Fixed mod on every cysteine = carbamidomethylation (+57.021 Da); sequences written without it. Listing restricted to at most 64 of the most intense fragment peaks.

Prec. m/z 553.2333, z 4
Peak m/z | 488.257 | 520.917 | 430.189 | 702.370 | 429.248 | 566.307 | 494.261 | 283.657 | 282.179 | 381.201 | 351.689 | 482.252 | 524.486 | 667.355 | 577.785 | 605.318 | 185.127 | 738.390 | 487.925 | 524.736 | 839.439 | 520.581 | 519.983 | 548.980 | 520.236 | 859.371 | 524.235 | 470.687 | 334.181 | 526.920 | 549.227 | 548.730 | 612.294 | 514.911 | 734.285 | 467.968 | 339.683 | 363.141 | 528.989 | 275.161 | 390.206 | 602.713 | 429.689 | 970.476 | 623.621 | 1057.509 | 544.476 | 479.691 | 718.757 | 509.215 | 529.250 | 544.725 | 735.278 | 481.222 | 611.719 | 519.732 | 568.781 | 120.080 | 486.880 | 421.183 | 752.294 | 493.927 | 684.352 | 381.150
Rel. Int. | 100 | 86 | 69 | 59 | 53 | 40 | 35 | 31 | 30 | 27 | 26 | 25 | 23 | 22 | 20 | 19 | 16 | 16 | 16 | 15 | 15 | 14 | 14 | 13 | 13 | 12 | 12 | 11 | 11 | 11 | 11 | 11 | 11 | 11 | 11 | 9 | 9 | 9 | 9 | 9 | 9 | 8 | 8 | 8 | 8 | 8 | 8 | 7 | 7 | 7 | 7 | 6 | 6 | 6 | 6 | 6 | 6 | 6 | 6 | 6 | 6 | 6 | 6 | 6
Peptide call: ENHGQADHS[Phospho]PSMTATHFPR[Label:13C(6)15N(4)] (98%)
Mods: phosphorylation on S9 and a heavy SILAC label on R19 | Molecular formula: C82[13C]6H131N26[15N]4O33PS | Calculated mass: 2208.9036 Da | Error: +0.2 ppm | Share of listed intensity explained: 35% | Bonds covered: 12 of 18 | Observed mass: 2208.904 Da | Residues whose order the peaks leave open: E1-H3, G4-D7, H8-S9
Peak labels: imm. F = 120.080, y1+ = 185.127, y2+ = 282.179, y4++ = 283.657, y5++ = 334.181, b3-H2O+ = 363.141, b3+ = 381.150, y3+ = 429.248, b9-H3PO4++ = 479.691, y12+++ = 486.880, parent-H2O++++ = 548.730, parent-NH3++++ = 548.980, parent-NH3++++ M+1 = 549.227, y4+ = 566.307, y10-H2O++ = 568.781, y10++ = 577.785, b11-H2O++ = 611.719, y11-H3PO4++ = 612.294, y5+ = 667.355, b7-H2O+ = 734.285, b7-H2O+ M+1 = 735.278, y6+ = 738.390, b7+ = 752.294, y7+ = 839.439, y8+ = 970.476, y9+ = 1057.509

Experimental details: The sample material stems from Homo sapiens. Measured on Orbitrap Fusion.